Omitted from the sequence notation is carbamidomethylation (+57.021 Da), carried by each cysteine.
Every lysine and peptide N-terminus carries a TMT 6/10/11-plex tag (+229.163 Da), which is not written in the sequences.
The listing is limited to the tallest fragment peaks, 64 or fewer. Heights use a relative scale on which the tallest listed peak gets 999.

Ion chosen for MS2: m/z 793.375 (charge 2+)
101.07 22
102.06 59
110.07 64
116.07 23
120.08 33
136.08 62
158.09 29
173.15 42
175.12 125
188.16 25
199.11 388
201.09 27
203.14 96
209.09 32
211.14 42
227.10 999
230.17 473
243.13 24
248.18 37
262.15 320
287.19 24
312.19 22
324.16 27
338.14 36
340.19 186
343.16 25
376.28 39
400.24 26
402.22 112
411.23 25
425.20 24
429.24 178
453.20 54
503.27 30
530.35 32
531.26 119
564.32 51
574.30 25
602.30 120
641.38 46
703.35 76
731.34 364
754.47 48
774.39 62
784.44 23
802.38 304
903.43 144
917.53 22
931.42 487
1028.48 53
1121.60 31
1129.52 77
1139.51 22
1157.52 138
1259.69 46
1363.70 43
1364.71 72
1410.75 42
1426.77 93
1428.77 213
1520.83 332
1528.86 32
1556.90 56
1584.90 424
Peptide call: GDEAEAEPEPELA (firm, 99%)
Theoretical neutral mass: 1584.7358 Da; Bond coverage: 10 of 12; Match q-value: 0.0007; Protein: Endoplasmic reticulum protein SC65 (P3H4, Q92791); Residues: 425-437; Taxon: Homo sapiens; Precursor neutral mass: 1584.735 Da
Peak identities: 102.06 immonium E, 203.14 y2, 230.17 intact tag, 287.19 b1, 324.16 int. PEP, 340.19 int. PEL, 402.22 b2, 411.23 y4-H2O, 429.24 y4, 453.20 int. EPEP, 503.27 a3, 531.26 b3, 574.30 a4, 602.30 b4, 703.35 a5, 731.34 b5, 774.39 a6, 802.38 b6, 903.43 a7, 931.42 b7, 1028.48 b8, 1129.52 a9, 1139.51 b9-H2O, 1157.52 b9

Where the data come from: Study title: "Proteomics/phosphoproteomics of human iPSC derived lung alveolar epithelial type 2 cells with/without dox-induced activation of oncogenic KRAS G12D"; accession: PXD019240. Taxon: Homo sapiens. The sample: strain: iPSC line with NKX2-1 GFP and SFTPC tdTomato reporters; material: iPSC-derived alveolar epithelial type 2 cells; genotype: doxycycline-inducible KRAS G12D in AAVS1; extract: whole proteome; tmt mix: doxycycline vs vehicle. Protein cleavage by trypsin. Mass spectrometer used: Q Exactive HF-X. Fragment m/z values are singly charged equivalents where a charge could be assigned, and as recorded otherwise.